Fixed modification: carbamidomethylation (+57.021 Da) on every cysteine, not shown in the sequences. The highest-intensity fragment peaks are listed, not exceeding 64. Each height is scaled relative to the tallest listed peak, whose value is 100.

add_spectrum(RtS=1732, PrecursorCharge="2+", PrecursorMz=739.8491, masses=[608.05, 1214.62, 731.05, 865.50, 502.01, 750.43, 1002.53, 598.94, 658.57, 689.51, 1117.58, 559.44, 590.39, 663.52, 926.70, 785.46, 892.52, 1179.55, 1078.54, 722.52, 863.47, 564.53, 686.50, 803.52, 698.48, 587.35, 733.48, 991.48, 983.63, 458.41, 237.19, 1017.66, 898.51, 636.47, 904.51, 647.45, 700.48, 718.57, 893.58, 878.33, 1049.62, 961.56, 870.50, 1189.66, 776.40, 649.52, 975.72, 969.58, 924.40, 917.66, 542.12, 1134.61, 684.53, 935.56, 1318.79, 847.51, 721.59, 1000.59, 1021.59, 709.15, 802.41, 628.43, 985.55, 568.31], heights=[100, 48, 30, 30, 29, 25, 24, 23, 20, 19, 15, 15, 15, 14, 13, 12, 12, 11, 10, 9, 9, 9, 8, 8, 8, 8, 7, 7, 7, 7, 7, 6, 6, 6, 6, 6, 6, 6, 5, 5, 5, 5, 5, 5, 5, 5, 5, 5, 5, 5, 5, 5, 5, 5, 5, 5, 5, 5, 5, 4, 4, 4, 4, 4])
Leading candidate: YTPDHDYELLGR, 0.99
Modifications: none; Chemical formula: C66H95N17O22; Matched intensity: 58%; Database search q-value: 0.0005; Measured neutral mass: 1477.684 Da; Residues whose order the peaks leave open: L10-R12
Fragment annotation:
y4	458.41
y5	587.35
y6	750.43
y7	865.50
y8	1002.53
y8 2+	502.01
y9	1117.58
y9 2+	559.44
y10	1214.62
y10 2+	608.05
y11 2+	658.57
b7	892.52
b9	1134.61
y6-NH3	733.48
y7-H2O	847.51
y8-NH3	985.55
y10-H2O 2+	598.94
a2	237.19
prec-H2O 2+	731.05
b7 isotope	893.58

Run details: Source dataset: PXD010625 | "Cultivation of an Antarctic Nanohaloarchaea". The proteins had been digested by trypsin. Data acquired on Orbitrap Fusion Lumos. Fragment tolerance: 0.5 m/z.